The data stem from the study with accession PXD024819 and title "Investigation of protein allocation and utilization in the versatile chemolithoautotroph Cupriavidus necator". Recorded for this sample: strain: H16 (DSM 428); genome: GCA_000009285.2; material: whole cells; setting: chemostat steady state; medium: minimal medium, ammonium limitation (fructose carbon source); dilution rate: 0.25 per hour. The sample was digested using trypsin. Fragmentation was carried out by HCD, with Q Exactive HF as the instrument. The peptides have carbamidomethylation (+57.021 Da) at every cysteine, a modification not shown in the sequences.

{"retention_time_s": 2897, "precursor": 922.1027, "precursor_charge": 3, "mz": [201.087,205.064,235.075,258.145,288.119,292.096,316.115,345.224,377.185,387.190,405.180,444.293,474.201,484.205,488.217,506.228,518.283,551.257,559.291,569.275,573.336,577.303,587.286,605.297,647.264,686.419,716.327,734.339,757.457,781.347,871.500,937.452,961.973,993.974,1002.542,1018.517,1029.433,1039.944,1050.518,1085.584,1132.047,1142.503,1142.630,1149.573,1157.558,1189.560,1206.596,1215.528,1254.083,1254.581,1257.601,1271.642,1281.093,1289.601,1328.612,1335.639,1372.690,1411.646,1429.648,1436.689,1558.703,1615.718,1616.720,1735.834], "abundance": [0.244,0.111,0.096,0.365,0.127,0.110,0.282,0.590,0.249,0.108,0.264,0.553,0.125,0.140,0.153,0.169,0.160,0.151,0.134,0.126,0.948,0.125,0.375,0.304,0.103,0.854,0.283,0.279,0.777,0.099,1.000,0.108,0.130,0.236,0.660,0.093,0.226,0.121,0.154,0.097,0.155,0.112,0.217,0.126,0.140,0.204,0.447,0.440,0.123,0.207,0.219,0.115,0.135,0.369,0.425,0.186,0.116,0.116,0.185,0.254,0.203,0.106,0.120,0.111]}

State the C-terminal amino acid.
The residue is arginine (R).

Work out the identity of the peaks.
871.500 [y8], 573.336 [y5], 686.419 [y6], 757.457 [y7], 1002.542 [y9], 345.224 [y3], 444.293 [y4], 1206.596 [y11], 1215.528 [b12], 1328.612 [b13], 1289.601 [y24(2+)], 258.145 [b3], 316.115 [internal AED], 1436.689 [y13], 201.087 [internal AE], 993.974 [y19(2+)], 1257.601 [y24-CH4SO(2+)], 1254.581 [y23(2+) isotope], 1189.560 [y22(2+)], 1558.703 [b15], 1335.639 [y12], 1429.648 [b14], 506.228 [b10-H2O(2+)], 1132.047 [y21(2+)], 1050.518 [y20(2+)], 1157.558 [y22-CH4SO(2+)], 484.205 [b5-H2O], 1281.093 [y24-NH3(2+)], 961.973 [y19-CH4SO(2+)], 288.119 [internal TEG], 1149.573 [y10], 1254.083 [y23(2+)], 1039.944 [b20(2+)], 1616.720 [b16 isotope], 1411.646 [b14-H2O], 1372.690 [y13-CH4SO], 1271.642 [y12-CH4SO], 1735.834 [y16], 205.064 [internal GM[Oxidation]], 387.190 [b4], 1615.718 [b16], 647.264 [b6-H2O], 1085.584 [y10-CH4SO], 1018.517 [y20-CH4SO(2+)]

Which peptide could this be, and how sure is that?
SVAEDYLGGHGEITEGM[Oxidation]MNAIEVGIR
How sure: high
Other contenders: nothing close

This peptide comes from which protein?
NAD-reducing hydrogenase HoxS subunit beta (hoxH, P22320), residues 428 to 453.

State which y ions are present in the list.
y3, y4, y5, y6, y7, y8, y9, y10, y11, y12, y13, y16, y19, y20, y21, y22, y23 and y24.